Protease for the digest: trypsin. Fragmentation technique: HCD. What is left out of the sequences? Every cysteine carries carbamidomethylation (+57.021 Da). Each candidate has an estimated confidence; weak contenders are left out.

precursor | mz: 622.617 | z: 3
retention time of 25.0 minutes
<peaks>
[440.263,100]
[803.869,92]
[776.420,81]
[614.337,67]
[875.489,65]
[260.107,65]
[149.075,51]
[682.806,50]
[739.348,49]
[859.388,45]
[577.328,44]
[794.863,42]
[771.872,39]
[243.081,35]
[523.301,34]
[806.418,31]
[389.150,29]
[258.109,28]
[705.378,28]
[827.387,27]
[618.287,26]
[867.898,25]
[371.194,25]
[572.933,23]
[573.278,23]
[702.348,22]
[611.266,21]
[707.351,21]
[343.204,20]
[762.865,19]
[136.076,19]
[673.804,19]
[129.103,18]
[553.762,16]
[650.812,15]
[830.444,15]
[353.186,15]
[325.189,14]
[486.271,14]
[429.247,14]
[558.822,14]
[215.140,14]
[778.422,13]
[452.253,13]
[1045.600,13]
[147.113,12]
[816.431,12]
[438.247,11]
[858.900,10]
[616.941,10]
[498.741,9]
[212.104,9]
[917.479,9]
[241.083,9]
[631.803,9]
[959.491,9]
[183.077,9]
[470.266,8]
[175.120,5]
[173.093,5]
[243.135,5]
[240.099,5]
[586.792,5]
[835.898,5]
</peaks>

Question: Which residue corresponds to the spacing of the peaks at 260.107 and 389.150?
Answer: Between the peaks lies a gap of 129.043, matching glutamate (E), for which the residue mass is 129.043.

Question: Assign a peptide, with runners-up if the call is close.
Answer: MQEIEEM(+15.99)EKESGPGQK
Assignment confidence: almost certain, 99%

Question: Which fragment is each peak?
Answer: y14 2+ at 803.87; b2 at 260.11; y12 2+ at 682.81; y13 2+ at 739.35; y15-NH3 2+ at 859.39; y14-H2O 2+ at 794.86; y14-CH4SO 2+ at 771.87; b2-NH3 at 243.08; b3 at 389.15; y11 2+ at 618.29; y15 2+ at 867.90; internal-QEI at 371.19; y7 at 702.35; y13-CH4SO 2+ at 707.35; y12-H2O 2+ at 673.80; y1-H2O at 129.10; y10 2+ at 553.76; y12-CH4SO 2+ at 650.81; y8 at 830.44; internal-QEI-H2O at 353.19; y5 at 486.27; y4 at 429.25; y1 at 147.11; y15-H2O 2+ at 858.90; prec-NH3 3+ at 616.94; internal-GPG at 212.10; y9 at 959.49; y15-CH4SO 2+ at 835.90

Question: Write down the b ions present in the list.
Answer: b2 and b3.

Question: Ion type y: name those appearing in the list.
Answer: y1, y4, y5, y7, y8, y9, y10, y11, y12, y13, y14 and y15.